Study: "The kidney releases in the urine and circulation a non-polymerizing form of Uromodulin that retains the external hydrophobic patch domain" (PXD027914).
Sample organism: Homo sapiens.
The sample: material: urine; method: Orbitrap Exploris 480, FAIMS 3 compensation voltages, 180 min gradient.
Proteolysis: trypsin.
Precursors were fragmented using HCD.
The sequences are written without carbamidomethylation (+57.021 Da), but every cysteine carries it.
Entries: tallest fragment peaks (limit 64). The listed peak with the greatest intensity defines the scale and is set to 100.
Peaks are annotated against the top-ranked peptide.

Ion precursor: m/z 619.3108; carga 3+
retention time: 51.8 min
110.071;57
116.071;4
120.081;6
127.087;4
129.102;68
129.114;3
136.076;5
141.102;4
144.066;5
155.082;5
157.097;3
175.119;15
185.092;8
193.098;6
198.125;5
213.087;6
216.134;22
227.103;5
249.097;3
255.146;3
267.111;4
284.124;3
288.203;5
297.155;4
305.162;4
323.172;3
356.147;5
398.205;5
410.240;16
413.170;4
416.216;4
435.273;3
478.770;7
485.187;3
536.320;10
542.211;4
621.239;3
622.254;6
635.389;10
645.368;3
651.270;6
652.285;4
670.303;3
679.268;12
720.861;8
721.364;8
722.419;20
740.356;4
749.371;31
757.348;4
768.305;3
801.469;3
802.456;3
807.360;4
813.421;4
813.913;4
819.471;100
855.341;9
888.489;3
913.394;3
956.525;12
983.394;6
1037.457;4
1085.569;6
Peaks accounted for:
  819.471 y7
  110.071 imm(H)
  749.371 y13++
  216.134 int. SK
  722.419 y6
  410.240 y7++
  175.119 y1
  956.525 y8
  536.320 y4
  635.389 y5
  721.364 y12++ isotope
  720.861 y12++
  185.092 int. PS
  478.770 y8++
  120.081 imm(F)
  1085.569 y9
  213.087 b2-H2O
  356.147 int. PEE
  144.066 b1
  198.125 int. SK-H2O
  398.205 b4-H2O
  227.103 int. PE
  155.082 int. GP
  1037.457 b9
  413.170 int. GPEE
  267.111 int. EH
  127.087 int. GP-CO
  740.356 y13-H2O++
  116.071 a1
  416.216 b4
  652.285 b12-NH3++
  305.162 y2-NH3
  813.421 y14++
  284.124 int. GPE
  435.273 y3
  157.097 int. PS-CO
  129.114 imm(R)
  485.187 int. PEEE
  249.097 int. EH-H2O
  802.456 y7-NH3
  801.469 y7-H2O
Suggested sequence: (ac)-TSKGPEEEHPSVTLFR
Est. probability: 99%
Modified residues: acetylation on the N-terminus
Monoisotopic mass: 1854.9112 Da
Explained intensity: 72%
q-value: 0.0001
From protein: Aminoacylase-1 (ACY1, Q03154)
Position in protein: 2-17
Organism: Homo sapiens
Neutral mass: 1854.911 Da